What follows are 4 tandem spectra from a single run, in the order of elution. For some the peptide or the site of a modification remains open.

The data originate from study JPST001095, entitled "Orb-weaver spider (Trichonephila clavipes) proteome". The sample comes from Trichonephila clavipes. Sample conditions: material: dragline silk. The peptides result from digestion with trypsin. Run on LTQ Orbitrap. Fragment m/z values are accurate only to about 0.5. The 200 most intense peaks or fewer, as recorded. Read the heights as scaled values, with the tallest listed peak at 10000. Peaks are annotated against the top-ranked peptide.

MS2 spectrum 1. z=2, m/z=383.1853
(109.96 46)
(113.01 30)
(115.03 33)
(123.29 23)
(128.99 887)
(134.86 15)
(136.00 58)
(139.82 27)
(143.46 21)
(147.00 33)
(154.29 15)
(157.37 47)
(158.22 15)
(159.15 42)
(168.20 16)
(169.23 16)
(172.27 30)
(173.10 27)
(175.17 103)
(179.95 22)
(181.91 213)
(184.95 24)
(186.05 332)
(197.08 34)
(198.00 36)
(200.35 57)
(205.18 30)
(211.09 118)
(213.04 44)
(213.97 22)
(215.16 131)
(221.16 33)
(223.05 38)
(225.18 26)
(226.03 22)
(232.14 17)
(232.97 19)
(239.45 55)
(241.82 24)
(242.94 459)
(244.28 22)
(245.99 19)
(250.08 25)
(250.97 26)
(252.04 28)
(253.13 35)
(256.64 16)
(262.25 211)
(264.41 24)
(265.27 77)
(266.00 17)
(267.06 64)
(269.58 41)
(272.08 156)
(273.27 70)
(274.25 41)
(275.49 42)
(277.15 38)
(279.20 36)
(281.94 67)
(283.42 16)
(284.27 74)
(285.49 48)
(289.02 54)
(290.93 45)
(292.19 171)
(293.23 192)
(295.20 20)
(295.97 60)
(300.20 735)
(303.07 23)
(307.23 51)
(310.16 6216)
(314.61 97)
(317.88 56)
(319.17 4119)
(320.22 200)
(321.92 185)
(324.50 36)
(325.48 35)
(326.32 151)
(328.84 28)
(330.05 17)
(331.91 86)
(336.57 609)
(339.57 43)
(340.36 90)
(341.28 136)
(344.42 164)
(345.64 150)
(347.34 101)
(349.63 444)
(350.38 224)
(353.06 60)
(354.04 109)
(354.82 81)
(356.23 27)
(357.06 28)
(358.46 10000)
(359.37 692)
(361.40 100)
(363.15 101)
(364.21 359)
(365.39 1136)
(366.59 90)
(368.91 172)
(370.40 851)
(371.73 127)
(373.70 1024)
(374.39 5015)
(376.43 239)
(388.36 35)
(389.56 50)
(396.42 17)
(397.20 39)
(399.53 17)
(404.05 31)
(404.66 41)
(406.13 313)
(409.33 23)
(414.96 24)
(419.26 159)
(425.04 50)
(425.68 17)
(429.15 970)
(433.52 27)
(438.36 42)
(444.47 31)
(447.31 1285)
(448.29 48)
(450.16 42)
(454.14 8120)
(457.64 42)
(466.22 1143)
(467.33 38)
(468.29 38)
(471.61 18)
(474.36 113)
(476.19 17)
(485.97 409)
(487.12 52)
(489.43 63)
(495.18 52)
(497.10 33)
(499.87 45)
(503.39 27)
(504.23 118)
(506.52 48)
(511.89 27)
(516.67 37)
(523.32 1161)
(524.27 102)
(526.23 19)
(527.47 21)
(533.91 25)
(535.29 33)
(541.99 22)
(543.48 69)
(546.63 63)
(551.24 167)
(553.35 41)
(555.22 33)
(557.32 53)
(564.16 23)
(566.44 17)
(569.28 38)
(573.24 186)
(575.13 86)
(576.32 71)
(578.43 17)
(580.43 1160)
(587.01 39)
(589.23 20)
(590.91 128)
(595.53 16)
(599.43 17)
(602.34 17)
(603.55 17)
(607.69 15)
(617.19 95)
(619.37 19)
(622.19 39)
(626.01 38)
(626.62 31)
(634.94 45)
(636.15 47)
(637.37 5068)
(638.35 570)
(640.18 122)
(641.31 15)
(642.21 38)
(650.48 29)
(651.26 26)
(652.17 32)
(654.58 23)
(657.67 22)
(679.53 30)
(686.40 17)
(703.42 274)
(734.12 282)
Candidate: unassigned

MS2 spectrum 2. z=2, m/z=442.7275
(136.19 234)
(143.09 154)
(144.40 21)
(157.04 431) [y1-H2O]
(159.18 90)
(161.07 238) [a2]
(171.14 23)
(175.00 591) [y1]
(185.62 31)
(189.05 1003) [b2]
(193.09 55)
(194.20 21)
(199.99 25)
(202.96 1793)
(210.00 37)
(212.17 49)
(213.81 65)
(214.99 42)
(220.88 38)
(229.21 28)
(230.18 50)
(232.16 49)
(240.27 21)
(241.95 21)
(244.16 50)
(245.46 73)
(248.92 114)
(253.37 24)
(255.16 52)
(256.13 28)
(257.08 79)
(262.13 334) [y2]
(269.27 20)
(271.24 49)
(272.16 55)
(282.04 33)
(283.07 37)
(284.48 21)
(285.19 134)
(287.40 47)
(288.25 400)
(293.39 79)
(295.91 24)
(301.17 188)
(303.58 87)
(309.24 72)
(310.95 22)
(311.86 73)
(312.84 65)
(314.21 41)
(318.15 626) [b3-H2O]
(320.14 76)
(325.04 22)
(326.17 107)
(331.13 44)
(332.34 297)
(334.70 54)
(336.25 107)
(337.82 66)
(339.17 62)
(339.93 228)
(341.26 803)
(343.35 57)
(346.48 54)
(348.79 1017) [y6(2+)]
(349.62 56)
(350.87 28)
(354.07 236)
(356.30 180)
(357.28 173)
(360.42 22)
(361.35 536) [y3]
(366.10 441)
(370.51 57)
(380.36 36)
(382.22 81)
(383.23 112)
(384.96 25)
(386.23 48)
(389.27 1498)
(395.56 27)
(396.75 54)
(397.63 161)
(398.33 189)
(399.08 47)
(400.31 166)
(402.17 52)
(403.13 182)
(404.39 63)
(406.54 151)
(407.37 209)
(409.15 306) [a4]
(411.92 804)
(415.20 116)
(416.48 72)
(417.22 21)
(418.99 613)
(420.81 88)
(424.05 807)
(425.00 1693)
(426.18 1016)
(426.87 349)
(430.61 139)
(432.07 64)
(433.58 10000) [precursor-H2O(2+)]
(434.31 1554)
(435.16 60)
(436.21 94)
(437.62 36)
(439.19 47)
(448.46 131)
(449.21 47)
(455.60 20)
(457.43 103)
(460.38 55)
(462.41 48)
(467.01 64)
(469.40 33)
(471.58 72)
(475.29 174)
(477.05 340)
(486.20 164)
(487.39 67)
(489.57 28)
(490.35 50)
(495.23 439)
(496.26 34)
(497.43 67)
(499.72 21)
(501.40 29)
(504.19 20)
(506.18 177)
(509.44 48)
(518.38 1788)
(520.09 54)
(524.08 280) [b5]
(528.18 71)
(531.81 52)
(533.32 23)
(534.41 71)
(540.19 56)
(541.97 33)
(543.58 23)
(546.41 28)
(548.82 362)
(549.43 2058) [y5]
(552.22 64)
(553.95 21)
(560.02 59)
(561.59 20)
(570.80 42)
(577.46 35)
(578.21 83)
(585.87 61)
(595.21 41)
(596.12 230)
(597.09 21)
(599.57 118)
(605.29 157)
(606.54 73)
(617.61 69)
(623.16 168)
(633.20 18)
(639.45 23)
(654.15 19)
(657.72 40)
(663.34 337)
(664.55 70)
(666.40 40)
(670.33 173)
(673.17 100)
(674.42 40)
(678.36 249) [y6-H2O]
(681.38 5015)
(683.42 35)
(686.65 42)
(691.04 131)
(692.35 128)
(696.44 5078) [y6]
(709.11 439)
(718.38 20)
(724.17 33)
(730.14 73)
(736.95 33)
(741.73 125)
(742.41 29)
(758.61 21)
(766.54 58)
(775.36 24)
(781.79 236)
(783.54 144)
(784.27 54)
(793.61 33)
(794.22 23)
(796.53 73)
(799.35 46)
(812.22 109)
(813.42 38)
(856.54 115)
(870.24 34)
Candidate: TSFTSVSR
Assignment confidence: 0.98
Next best: none

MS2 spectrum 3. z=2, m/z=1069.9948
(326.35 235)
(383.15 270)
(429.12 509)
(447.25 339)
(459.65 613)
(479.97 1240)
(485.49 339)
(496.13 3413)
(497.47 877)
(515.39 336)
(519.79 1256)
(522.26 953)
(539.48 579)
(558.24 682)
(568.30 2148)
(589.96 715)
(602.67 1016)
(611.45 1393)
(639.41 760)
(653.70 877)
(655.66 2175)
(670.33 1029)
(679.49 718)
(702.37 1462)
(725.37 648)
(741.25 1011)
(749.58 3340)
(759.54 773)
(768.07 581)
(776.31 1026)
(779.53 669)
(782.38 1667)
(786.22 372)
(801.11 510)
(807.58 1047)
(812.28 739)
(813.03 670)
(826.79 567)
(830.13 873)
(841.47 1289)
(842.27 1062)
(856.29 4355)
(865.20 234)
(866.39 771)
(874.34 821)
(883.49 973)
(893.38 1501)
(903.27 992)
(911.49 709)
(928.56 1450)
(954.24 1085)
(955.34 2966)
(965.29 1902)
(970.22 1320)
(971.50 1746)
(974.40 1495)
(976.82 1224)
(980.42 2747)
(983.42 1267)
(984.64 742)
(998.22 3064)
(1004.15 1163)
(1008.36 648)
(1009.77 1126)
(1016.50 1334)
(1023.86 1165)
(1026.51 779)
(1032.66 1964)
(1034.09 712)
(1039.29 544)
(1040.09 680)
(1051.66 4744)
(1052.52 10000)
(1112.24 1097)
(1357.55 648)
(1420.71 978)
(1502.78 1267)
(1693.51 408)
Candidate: unassigned

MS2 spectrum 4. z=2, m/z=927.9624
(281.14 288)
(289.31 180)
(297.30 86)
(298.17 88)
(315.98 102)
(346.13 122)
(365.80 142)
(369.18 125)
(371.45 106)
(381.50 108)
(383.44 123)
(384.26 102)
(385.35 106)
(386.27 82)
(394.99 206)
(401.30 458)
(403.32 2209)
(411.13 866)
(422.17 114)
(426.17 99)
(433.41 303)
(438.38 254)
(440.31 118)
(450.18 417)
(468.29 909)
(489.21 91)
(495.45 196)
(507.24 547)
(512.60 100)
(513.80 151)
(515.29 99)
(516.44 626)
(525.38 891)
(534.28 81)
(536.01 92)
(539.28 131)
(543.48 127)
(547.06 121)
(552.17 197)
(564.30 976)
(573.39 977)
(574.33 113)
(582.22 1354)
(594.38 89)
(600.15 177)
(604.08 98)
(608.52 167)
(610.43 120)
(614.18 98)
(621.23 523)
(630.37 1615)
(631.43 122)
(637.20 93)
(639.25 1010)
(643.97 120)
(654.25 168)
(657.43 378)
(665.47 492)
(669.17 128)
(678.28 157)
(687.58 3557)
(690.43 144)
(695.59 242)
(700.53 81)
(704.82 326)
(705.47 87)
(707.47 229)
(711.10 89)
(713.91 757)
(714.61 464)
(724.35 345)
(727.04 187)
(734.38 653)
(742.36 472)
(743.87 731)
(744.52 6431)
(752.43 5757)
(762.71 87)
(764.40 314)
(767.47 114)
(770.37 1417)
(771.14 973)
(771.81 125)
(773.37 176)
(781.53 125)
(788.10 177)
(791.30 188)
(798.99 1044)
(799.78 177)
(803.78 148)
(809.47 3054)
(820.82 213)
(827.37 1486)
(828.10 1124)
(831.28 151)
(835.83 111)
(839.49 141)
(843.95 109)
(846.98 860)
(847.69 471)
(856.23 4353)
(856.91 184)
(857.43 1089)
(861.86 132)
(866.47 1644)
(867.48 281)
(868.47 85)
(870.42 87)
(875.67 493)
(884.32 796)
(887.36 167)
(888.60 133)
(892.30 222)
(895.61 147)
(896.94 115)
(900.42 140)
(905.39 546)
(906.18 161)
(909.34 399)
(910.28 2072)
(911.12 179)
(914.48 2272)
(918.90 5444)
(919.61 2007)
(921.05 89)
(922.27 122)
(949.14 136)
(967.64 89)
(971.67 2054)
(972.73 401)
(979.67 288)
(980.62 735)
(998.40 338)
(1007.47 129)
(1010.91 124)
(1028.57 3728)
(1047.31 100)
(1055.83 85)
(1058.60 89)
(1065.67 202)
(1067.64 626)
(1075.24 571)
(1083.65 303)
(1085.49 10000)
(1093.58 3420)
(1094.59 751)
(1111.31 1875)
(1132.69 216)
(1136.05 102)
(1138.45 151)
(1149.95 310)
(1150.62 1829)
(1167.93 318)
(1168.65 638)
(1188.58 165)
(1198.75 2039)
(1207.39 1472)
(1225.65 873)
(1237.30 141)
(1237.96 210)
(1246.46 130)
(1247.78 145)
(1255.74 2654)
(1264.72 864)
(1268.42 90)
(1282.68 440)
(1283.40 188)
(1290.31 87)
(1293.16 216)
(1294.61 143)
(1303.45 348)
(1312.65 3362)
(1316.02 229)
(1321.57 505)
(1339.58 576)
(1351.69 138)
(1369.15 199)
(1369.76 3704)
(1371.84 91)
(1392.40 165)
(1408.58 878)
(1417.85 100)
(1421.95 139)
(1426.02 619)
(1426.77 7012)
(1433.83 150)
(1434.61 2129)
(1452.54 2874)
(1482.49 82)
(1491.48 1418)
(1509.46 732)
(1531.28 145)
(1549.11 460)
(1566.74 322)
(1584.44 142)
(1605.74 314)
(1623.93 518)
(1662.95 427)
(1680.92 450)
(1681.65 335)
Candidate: unknown